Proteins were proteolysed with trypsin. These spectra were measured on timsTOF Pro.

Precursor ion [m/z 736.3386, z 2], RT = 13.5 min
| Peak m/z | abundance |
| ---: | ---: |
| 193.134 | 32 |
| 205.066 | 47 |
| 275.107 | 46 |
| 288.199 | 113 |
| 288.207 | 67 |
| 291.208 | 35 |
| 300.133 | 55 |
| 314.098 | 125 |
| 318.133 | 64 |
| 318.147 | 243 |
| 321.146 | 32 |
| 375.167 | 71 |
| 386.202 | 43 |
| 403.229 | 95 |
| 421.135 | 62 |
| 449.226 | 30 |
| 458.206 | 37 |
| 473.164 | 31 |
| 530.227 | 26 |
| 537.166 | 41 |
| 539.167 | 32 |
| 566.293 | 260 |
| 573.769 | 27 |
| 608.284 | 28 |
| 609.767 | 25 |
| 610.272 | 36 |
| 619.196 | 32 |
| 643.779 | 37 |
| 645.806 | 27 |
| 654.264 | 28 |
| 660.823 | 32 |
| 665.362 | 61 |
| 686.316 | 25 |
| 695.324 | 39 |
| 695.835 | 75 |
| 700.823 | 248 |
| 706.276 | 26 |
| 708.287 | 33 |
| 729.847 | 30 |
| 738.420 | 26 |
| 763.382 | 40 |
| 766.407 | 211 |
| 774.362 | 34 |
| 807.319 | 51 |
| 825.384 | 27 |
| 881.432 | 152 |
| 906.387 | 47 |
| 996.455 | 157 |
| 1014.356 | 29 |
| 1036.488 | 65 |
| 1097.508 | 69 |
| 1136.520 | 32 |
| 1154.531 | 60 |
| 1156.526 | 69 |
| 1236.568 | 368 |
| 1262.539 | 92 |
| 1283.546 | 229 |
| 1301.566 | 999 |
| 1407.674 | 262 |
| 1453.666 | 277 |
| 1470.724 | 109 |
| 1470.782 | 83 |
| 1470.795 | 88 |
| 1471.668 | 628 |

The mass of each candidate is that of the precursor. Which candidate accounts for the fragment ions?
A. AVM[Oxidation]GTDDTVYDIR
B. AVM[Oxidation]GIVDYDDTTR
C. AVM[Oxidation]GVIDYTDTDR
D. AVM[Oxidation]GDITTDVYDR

Candidate A.

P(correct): 99%
Marked peaks:
288.207 y2
300.133 b3-H2O
318.147 b3
375.167 b4
386.202 y3-NH3
403.229 y3
421.135 internal M[Oxidation]GTD
458.206 b5-H2O
566.293 y4
665.362 y5
700.823 y12(2+)
706.276 b7
766.407 y6
807.319 b8
881.432 y7
906.387 b9
996.455 y8
1097.508 y9
1136.520 y10-H2O
1154.531 y10
1283.546 y11-H2O
1301.566 y11
1471.668 precursor